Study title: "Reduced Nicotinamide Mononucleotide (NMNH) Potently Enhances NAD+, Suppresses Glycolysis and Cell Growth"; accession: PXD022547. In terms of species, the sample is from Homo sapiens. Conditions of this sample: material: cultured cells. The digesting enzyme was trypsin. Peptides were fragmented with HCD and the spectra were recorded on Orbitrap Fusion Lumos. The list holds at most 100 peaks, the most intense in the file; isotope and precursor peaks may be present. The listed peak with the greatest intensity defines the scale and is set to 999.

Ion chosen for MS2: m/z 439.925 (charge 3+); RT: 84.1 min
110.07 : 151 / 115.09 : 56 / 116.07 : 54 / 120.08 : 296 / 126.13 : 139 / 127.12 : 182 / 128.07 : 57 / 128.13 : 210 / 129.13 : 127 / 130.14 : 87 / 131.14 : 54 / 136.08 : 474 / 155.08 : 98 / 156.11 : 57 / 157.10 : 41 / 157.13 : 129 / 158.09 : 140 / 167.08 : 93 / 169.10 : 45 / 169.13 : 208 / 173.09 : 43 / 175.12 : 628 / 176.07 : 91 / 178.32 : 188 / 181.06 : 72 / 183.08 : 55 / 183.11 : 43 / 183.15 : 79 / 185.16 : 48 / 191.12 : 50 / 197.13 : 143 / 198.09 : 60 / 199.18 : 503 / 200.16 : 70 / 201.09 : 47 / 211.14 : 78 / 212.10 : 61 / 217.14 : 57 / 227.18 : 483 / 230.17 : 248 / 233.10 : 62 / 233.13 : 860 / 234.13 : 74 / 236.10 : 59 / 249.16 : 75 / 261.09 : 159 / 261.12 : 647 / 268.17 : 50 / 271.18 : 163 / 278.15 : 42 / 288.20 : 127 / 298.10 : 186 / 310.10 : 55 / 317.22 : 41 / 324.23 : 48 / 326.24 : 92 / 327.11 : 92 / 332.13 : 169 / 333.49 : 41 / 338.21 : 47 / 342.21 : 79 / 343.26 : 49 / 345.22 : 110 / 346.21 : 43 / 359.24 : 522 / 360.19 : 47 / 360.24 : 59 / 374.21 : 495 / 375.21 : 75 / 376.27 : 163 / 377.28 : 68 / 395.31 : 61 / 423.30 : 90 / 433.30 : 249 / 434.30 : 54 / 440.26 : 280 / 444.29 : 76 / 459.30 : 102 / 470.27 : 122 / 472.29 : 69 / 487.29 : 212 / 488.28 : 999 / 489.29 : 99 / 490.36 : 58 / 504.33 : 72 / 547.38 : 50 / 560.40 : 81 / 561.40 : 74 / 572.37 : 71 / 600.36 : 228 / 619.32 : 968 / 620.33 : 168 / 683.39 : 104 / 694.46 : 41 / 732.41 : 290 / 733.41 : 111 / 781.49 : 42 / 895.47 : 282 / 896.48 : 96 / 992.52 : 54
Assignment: LLVPYLMEAIR (99%)
Mods: none | Formula: C62H104N14O15S | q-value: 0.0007 | Measured neutral mass: 1316.753 Da | Stretches of unproven order: none
Annotation: reporter ion (126.13); reporter ion (127.12); reporter ion (128.13); reporter ion (129.13); reporter ion (130.14); reporter ion (131.14); immonium Y (136.08); y1-NH3+ (158.09); internal VP-CO (169.13); internal EA-CO (173.09); y1+ (175.12); internal EA-H2O (183.08); internal VP (197.13); a2+ (199.18); internal EA (201.09); b2+ (227.18); internal ME-CO (233.10); internal PY-CO (233.13); internal PY-CO isotope (234.13); internal ME (261.09); internal PY (261.12); y2-NH3+ (271.18); y2+ (288.20); b3+ (326.24); internal MEA (332.13); y3-NH3+ (342.21); y3+ (359.24); internal VPY (360.19); y3+ isotope (360.24); internal PYL (374.21); internal PYL isotope (375.21); b4+ (423.30); y4-H2O+ (470.27); y4+ (488.28); y4+ isotope (489.29); y5+ (619.32); y5+ isotope (620.33); y6+ (732.41); y6+ isotope (733.41); y7+ (895.47); y7+ isotope (896.48); y8+ (992.52)